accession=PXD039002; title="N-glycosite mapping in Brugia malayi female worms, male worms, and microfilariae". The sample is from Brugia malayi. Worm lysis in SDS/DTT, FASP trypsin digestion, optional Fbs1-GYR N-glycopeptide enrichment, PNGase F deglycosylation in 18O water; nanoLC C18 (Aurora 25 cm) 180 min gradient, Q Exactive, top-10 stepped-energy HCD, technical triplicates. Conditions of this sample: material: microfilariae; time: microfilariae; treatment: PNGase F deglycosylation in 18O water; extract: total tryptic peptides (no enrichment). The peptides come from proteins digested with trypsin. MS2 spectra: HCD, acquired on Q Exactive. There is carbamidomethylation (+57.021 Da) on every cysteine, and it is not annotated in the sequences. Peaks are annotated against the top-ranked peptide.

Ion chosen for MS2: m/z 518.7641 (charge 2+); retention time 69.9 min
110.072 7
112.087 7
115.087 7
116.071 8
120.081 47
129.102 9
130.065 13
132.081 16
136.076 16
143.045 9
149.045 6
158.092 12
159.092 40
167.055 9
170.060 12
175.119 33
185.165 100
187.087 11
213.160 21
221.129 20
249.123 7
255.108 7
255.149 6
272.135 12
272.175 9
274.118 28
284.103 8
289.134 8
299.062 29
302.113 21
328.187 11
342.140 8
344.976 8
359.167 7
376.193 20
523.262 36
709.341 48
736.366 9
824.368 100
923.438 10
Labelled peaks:
* 175.119 = y1 +R
* 376.193 = y3 +SN
* 523.262 = y4 +F
* 709.341 = y5 +W
* 824.368 = y6 +D
* 923.438 = y7 +V
* 213.160 = b2 +LV
* 328.187 = b3 +D
* 158.092 = y1-17
* 272.135 = y2-17
* 359.167 = y3-17
* 185.165 = a2
* 274.118 = int(DW-28)
* 302.113 = int(DW)
* 112.087 = imm(R-17)
* 120.081 = imm(F)
* 159.092 = imm(W)
Best match: LVDWFSNR (0.99)
Modified residues: none; Molecular formula: C48H69N13O13; Calculated monoisotopic mass: 1035.5138 Da; Precursor mass error: -0.1 ppm; Backbone bonds with an ion: 6 of 7; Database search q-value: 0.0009; Protein match: BMA-CNX-1, isoform a (bma-cnx-1, A0A0H5SQ26); Species: Brugia malayi; Observed mass: 1035.514 Da; Peptide ends: one end was not made by the enzyme; Residues whose order the peaks leave open: S6-N7